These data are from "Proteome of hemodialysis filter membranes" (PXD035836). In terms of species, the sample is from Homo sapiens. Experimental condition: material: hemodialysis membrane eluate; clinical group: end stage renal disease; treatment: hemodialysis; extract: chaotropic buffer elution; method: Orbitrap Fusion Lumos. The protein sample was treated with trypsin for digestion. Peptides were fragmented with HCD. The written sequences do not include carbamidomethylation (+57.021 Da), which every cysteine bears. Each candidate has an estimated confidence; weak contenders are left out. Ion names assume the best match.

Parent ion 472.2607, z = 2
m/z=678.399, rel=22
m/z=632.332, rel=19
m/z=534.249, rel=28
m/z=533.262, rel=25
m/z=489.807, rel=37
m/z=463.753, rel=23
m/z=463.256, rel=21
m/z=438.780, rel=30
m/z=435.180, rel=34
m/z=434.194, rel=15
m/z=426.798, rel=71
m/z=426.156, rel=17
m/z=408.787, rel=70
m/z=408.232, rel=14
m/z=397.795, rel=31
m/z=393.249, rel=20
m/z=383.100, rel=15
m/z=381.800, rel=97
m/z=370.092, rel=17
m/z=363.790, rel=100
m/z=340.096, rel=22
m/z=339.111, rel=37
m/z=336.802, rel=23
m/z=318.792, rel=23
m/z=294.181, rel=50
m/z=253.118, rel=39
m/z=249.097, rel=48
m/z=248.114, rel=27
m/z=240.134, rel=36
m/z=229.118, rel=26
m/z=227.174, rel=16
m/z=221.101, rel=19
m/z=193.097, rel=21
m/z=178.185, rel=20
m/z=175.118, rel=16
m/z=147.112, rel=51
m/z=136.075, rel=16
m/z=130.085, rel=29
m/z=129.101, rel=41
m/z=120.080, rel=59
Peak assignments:
imm F: 120.080
y1-H2O: 129.101
y1-NH3: 130.085
y1: 147.112
b2-H2O: 248.114
b2-NH3: 249.097
y2: 294.181
y3: 393.249
y6++: 408.232
b3-H2O: 434.194
b3-NH3: 435.180
p-H2O++: 463.256
p-NH3++: 463.753
b4-H2O: 533.262
b4-NH3: 534.249
b5-H2O: 632.332
y5: 678.399
Sequence: QHWVVFK 0.99
Mods: none; Calculated monoisotopic mass: 942.5076 Da; Mass error: -0.8 ppm; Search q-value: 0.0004; Protein match: Fermitin family homolog 3 (FERMT3, Q86UX7); Protein's organism: Homo sapiens; Order not shown by the fragments: W3-V4